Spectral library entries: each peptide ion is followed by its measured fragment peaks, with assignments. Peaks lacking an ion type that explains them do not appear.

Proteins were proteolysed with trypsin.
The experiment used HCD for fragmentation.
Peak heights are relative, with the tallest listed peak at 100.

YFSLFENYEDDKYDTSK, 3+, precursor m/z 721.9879
173.13 35 int(SL-CO)
201.12 24 int(SL)
216.13 7 y2-H2O
233.17 9 int(LF-CO)
234.15 15 y2
249.12 14 int(FE-CO)
261.16 7 int(LF)
277.12 18 int(FE)
283.14 100 a2
311.14 21 b2
335.19 14 y3
348.20 11 int(FSL)
380.16 12 b3-H2O
391.16 8 int(FEN)
398.17 10 b3
428.70 8 y7^2+
450.22 10 y4
613.28 9 y5
753.82 12 y12^2+
827.36 17 y13^2+
856.40 12 y7
927.41 14 y15^2+
1100.49 17 y9
1263.54 15 y10
1377.58 13 y11
Confidence in the match: 99%

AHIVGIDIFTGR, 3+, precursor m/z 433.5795
175.12 35 y1
209.10 60 b2
232.14 19 y2
322.19 35 b3
333.19 55 y3
478.28 28 b5
480.26 100 y4
593.34 23 y5
Confidence in the match: 99%

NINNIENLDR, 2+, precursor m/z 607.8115
175.12 23 y1
200.14 100 a2
201.12 5 int(LD-CO)
228.13 20 b2
229.09 9 int(NN)
229.12 5 int(LD)
290.15 5 y2
325.15 4 b3-NH3
342.18 8 b3
343.16 6 int(NLD)
439.20 4 b4-NH3
456.22 4 b4
517.27 14 y4
628.30 4 y5-H2O
646.32 35 y5
759.40 16 y6
873.44 22 y7
970.46 18 y8-NH3
987.49 80 y8
Confidence in the match: 99%

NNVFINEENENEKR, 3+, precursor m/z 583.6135
175.12 28 y1
186.12 31 int(NV-CO)
200.14 17 int(IN-CO)
201.10 13 a2
212.07 45 b2-NH3
214.12 17 int(NV)
216.10 13 int(NE-CO)
219.15 13 int(VF-CO)
226.08 12 int(NE-H2O)
228.13 14 int(IN)
229.09 100 b2
233.17 54 int(FI-CO)
244.09 25 int(NE)
247.14 18 int(VF)
261.16 16 int(FI)
303.22 15 y2
311.14 17 b3-NH3
328.16 34 b3
546.30 10 y4
572.75 22 y9-NH3^2+
581.26 61 y9^2+
629.29 10 y10-NH3^2+
637.80 22 y10^2+
711.34 34 y11^2+
772.36 10 y6-NH3
789.38 33 y6
814.37 9 b7-NH3
918.42 41 y7
1047.48 23 y8
1144.48 15 y9-NH3
1161.52 70 y9
Confidence in the match: 99%